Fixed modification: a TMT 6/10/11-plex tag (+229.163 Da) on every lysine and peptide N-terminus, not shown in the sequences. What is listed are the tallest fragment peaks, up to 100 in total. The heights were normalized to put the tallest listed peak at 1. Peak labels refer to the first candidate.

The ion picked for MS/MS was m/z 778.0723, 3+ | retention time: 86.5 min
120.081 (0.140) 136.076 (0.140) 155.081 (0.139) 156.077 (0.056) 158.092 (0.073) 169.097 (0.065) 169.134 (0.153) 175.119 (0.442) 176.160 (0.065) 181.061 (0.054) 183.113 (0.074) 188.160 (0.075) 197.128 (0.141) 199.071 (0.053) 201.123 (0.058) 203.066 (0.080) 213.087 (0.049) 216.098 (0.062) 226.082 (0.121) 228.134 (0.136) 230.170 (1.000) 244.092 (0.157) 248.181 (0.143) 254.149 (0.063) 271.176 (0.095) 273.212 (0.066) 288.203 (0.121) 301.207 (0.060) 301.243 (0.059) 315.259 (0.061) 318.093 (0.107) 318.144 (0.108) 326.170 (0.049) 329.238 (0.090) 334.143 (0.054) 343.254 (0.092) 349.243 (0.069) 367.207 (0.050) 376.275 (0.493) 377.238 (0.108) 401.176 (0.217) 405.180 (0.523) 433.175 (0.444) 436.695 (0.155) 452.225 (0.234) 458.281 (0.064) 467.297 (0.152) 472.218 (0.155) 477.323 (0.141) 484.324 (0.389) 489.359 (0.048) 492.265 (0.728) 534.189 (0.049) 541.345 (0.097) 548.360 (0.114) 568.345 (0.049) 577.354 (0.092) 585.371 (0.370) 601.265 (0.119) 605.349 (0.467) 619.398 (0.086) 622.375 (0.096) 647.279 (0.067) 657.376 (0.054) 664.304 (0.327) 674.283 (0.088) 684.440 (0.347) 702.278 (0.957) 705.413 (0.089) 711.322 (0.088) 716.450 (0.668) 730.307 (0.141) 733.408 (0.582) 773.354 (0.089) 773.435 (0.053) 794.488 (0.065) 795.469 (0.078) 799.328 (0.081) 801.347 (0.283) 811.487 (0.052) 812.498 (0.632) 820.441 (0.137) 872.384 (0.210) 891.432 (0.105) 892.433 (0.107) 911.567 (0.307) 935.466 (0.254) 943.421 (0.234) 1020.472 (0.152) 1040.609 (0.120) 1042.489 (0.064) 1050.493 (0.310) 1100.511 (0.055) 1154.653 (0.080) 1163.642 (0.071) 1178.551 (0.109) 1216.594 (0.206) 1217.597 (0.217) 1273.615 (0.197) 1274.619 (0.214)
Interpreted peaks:
y1 +R	175.12
y2 +L	288.20
y4 +PV	484.32
y5 +T	585.37
y6 +V	684.44
y7 +Q	812.50
y8 +V	911.57
y9 +E	1040.61
y10 +N	1154.65
b1 +F	377.24
b2 +D	492.27
b3 +I	605.35
b4 +Q	733.41
b5 +S	820.44
b6 +D	935.47
b7 +D	1050.49
b8 +Q	1178.55
y1-NH3	158.09
y2-NH3	271.18
y4-NH3	467.30
y5-NH3	568.35
y7-H2O	794.49
y7-NH3	795.47
a1	349.24
a3	577.35
a4	705.41
internal-SDD	318.09
immonium F	120.08
cleaved tag	230.17
Possible identities:
#1 FDIQSDDQNEVQVTPVLR [99%]
PTMs: only the fixed ones
Elemental formula: C98[13C]4H163N26[15N]O35
Theoretical neutral mass: 2331.1909 Da
Precursor mass error: +1.8 ppm
Matched intensity: 42%
Observed mass: 2331.195 Da
Stretches of unproven order: P15-V16

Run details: The sample was obtained from Drosophila melanogaster. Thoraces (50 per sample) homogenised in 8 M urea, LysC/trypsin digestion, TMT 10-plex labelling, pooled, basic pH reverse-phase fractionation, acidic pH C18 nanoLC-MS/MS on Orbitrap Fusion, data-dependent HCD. Sample conditions: run type: fraction series; strain: w1118; material: thorax (skeletal muscle), male; mixed conditions: age 1 week and 8 weeks; fraction: 10. The peptides result from digestion with trypsin. Run on Orbitrap Fusion, fragmented with HCD.